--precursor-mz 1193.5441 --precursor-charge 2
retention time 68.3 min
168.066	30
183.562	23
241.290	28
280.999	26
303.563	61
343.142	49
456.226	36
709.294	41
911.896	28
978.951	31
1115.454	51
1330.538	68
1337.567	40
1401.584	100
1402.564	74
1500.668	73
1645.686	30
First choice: LTESPC[Propionamide]ALVASQYGWSGNM[Oxidation]ER 0.90
PTMs: propionamide on C6 and oxidation on M19; Mass error: +0.3 ppm
What each peak is: 343.142 internal PC[Propionamide]A, 456.226 internal PC[Propionamide]AL, 709.294 y6, 1115.454 y9, 1330.538 y11, 1401.584 y12, 1500.668 y13

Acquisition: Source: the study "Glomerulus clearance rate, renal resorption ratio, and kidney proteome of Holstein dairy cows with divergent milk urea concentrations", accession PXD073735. The sample derives from Bos taurus. Sample details: strain: German Holstein; material: kidney cortex and medulla; medium: total mixed ration, 15% crude protein. Cleaved with trypsin. Measured on Q Exactive HF.